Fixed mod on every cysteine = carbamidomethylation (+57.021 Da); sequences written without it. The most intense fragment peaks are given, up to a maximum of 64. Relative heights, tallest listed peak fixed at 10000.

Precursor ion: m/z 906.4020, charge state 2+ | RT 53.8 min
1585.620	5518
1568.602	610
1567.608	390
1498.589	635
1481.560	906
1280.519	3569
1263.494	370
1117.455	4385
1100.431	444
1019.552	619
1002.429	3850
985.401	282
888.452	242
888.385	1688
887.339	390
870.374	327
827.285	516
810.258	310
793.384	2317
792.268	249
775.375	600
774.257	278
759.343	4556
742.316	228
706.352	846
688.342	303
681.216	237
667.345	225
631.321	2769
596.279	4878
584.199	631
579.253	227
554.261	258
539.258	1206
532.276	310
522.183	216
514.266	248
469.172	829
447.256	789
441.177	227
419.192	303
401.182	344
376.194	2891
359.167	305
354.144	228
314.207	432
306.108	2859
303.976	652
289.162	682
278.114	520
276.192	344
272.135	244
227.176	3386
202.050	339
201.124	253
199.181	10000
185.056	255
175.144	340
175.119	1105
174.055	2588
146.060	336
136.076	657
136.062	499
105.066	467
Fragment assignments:
mz,ion
175.119,y1+ +R
289.162,y2+ +N
376.194,y3+ +S
539.258,y4+ +Y
596.279,y5+ +G
759.343,y6+ +Y
888.385,y7+ +E
1002.429,y8+ +N
1117.455,y9+ +D
1280.519,y10+ +Y
1498.589,y11+ +W(+31.99)
1585.620,y12+ +S
227.176,b2+ +LI
314.207,b3+ +S
532.276,b4+ +W(+31.99)
272.135,y2-NH3+
359.167,y3-NH3+
579.253,y5-NH3+
742.316,y6-NH3+
870.374,y7-H2O+
985.401,y8-NH3+
1100.431,y9-NH3+
1263.494,y10-NH3+
1481.560,y11-NH3+
1567.608,y12-H2O+
1568.602,y12-NH3+
514.266,b4-H2O+
199.181,a2+
201.124,int. IS
278.114,int. SW(+31.99)-CO
306.108,int. SW(+31.99)
401.182,int. ISW(+31.99)-H2O
419.192,int. ISW(+31.99)
469.172,int. SW(+31.99)Y
522.183,int. YDNE
584.199,int. SW(+31.99)YD
136.076,immonium Y
Possible sequences:
* LISW(+31.99)YDNEYGYSNR | 90%
PTMs: dioxidation on W4
Formula: C81H110N20O28
Calculated monoisotopic mass: 1810.7798 Da
Error: +5.3 ppm
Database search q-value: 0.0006
Neutral mass: 1810.789 Da

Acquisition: This sample is of Mus musculus origin. Recorded for this sample: material: brain hemisphere dissociated cells; genotype: wild type (R6/2 littermate); treatment: UV cross-linked (254 nm); extract: oligo(dT) pull-down of RNA-bound peptides; method: Q Exactive HF, C18 nanoLC, DDA. Proteins were subjected to digestion with trypsin. Fragmentation: HCD.